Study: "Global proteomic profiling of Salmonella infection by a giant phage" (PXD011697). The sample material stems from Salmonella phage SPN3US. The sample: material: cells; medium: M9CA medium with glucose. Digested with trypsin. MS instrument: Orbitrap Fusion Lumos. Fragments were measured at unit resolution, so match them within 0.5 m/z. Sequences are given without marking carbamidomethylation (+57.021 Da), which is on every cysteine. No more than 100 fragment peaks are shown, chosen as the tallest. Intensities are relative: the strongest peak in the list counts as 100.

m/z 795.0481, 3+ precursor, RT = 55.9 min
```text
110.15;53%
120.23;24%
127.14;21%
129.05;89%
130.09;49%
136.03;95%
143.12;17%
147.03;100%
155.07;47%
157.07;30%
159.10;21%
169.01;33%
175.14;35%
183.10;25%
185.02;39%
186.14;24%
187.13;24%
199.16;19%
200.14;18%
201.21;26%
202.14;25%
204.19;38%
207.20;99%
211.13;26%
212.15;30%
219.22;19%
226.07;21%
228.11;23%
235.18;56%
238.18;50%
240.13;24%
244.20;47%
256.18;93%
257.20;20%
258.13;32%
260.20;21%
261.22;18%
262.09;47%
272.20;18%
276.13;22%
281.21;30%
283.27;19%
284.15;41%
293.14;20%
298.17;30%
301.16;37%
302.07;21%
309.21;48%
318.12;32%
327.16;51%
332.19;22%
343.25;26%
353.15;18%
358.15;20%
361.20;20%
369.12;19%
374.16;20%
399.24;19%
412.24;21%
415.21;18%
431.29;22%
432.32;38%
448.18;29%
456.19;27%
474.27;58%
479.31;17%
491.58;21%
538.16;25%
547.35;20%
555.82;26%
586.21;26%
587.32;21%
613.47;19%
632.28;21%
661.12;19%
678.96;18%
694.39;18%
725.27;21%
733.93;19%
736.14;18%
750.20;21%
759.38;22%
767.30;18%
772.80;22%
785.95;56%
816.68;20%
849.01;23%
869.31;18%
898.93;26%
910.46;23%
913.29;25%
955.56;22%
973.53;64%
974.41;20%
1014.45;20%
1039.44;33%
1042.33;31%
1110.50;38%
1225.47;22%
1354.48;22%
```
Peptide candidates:
#1 [Delta:H(2)C(2)]-AGTAM[Oxidation]LVDDYGHHPTEVDATIK (fairly confident, 90%)
Modifications: an acetaldehyde adduct on the N-terminus and oxidation on M5
Monoisotopic mass: 2382.1162 Da
Backbone bonds with an ion: 13 of 21
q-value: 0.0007
Precursor neutral mass: 2382.122 Da
Order not fixed by the main ion series: A1-G2, V7-H12, P14-E16
Peak labels: 147.03: y1 | 136.03: immonium Y | 256.18: b3 | 129.05: y1-H2O or b3 2+ | 973.53: y9 | 474.27: b5 | 110.15: immonium H | 327.16: b4 | 155.07: b2 | 1110.50: y10 | 432.32: y4 | 456.19: b5-H2O | 343.25: y3-H2O | 555.82: y10 2+ | 898.93: y16 2+ | 228.11: a3 | 955.56: y17 2+ or y9-H2O | 260.20: y2 | 127.14: a2 | 361.20: y3 | 547.35: y5 | 974.41: y9 M+1 | 415.21: y4-NH3 | 869.31: b16 2+